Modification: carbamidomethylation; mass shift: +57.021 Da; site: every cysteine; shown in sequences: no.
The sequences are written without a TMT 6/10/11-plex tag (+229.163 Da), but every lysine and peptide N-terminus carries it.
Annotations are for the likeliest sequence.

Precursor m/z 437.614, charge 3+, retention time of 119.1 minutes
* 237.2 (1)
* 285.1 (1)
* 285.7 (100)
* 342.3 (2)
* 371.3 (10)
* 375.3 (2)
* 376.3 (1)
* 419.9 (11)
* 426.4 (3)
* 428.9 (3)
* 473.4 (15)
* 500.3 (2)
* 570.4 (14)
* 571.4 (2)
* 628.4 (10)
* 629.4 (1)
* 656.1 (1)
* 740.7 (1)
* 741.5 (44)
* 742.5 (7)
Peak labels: 473.4 (y2+), 570.4 (y3+), 285.7 (y3++), 342.3 (y4++), 426.4 (y6++), 628.4 (b4+), 741.5 (b5+), 371.3 (b5++), 419.9 (b6++), 571.4 (y3+ 13C), 629.4 (b4+ 13C), 742.5 (b5+ 13C)
Assignment: MVPALPPK 0.99
Mods: only the fixed ones
Chemical formula: C56[13C]8H109N11[15N]2O13S
Monoisotopic mass: 1309.8198 Da
Intensity explained: 94%
Bonds covered: 4 of 7
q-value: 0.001
From protein: Sorting nexin-8 (SNX8, Q9Y5X2)
Location: 128-135
Organism: Homo sapiens
Neutral mass: 1309.820 Da
Residues whose order the peaks leave open: M1-V2, P3-A4, P7-K8

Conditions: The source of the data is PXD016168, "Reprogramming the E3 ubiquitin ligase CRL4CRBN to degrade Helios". Organism of origin: Homo sapiens. Sample details: run type: fraction series; strain: Jurkat; material: cells; health: T-cell acute lymphoblastic leukemia cell line; time: 4 hours; tmt channels: vehicle (DMSO) x3, ALV1 1 µM, ALV2 1 µM; fraction: 19. The enzyme used for digestion was trypsin. The instrument in this experiment was Orbitrap Fusion Lumos; ions were fragmented by CID. Fragment tolerance: 0.5 m/z.